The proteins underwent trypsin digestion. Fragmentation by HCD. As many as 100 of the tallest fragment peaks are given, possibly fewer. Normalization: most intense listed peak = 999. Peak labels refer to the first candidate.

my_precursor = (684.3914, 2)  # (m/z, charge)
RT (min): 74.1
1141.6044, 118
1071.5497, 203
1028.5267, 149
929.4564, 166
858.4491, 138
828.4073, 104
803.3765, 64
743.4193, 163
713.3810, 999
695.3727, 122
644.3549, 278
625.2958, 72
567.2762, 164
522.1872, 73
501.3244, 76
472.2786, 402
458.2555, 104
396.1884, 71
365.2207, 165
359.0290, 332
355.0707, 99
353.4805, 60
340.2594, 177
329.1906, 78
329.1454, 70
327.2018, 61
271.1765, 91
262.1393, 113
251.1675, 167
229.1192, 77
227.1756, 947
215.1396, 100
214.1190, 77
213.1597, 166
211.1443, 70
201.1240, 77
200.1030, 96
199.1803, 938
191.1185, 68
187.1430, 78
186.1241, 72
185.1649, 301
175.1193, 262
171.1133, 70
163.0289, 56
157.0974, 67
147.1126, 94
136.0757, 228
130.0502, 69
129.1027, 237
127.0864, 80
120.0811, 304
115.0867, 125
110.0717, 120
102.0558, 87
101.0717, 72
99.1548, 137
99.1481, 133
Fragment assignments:
- 147.1126: y1
- 262.1393: y2
- 472.2786: y4
- 713.3810: y7
- 828.4073: y8
- 929.4564: y9
- 1028.5267: y10
- 1141.6044: y11
- 227.1756: b2
- 340.2594: b3
- 129.1027: y1-H2O
- 695.3727: y7-H2O
- 199.1803: a2
- 185.1649: int. IV-CO
- 201.1240: int. VT
- 211.1443: int. PL
- 213.1597: int. IV
- 229.1192: int. LD
- 567.2762: int. PGSPLD
Call: IIIVTDPGSPLDK (confident, 99%)
Molecular formula: C62H106N14O20 | Theoretical neutral mass: 1366.7708 Da | Mass error: -1.9 ppm | Bond coverage: 8 of 12